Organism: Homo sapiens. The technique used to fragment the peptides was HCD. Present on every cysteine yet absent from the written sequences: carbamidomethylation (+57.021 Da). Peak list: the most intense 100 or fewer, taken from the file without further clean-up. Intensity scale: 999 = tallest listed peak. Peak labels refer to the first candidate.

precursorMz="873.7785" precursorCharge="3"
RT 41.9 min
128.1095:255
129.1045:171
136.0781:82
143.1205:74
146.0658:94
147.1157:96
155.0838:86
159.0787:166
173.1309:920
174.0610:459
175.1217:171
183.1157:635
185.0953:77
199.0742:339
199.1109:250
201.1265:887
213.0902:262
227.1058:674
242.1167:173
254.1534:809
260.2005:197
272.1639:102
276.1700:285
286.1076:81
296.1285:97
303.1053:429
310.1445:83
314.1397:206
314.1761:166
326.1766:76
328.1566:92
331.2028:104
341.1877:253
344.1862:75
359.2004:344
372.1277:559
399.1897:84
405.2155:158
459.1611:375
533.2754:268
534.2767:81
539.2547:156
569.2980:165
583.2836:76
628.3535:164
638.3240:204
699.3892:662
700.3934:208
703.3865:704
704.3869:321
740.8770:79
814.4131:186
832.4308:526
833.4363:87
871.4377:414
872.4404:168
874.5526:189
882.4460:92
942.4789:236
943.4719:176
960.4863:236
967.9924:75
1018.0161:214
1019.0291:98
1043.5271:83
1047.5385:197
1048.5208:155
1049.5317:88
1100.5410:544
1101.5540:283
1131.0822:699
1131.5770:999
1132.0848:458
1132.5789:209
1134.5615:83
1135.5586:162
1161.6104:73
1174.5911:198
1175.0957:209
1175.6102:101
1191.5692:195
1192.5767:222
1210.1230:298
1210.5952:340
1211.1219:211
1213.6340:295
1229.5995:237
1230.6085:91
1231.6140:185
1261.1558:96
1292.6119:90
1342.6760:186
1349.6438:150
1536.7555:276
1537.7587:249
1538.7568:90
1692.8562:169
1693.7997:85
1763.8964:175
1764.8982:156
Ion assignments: 159.0787 is internal AS | 173.1309 is a2+ | 183.1157 is b2-H2O+ | 185.0953 is internal SP | 199.1109 is internal PE-CO | 201.1265 is b2+ | 213.0902 is internal PD | 227.1058 is internal PE | 254.1534 is b3-H2O+ | 272.1639 is b3+ | 296.1285 is internal SPE-H2O | 310.1445 is internal PET-H2O | 314.1397 is internal SPE | 326.1766 is y3-H2O+ | 328.1566 is internal PET | 331.2028 is a4+ | 341.1877 is b4-H2O+ | 344.1862 is y3+ | 359.2004 is b4+ | 399.1897 is internal PETA | 569.2980 is internal PETAVA | 628.3535 is y6+ | 699.3892 is y7+ | 700.3934 is y7+ iso1 | 814.4131 is y8+ | 871.4377 is y9+ | 872.4404 is y9+ iso1 | 882.4460 is y19++ | 942.4789 is y10+ | 1018.0161 is y22++ | 1043.5271 is y11+ | 1100.5410 is y12+ | 1101.5540 is y12+ iso1 | 1131.0822 is y24++ | 1131.5770 is y24++ iso1 | 1132.0848 is y24++ iso2 | 1132.5789 is y24++ iso3 | 1174.5911 is y25++ | 1175.0957 is y25++ iso1 | 1210.1230 is y26++ | 1213.6340 is y13+ | 1342.6760 is y14+ | 1536.7555 is y16+ | 1537.7587 is y16+ iso1 | 1538.7568 is y16+ iso2 | 1692.8562 is y18+ | 1763.8964 is y19+ | 1764.8982 is y19+ iso1
Sequences that fit: {"VTASPETAVAGVGHELGTAGDAGARPDL": "99%"}
Modifications: none | Molecular formula: C110H179N33O41 | Precursor error: +7.6 ppm | Taxon: Homo sapiens | Residues whose order the peaks leave open: V1-T2, P5-E6, T7-V9, G11-V12, G13-H14, G23-R25, P26-L28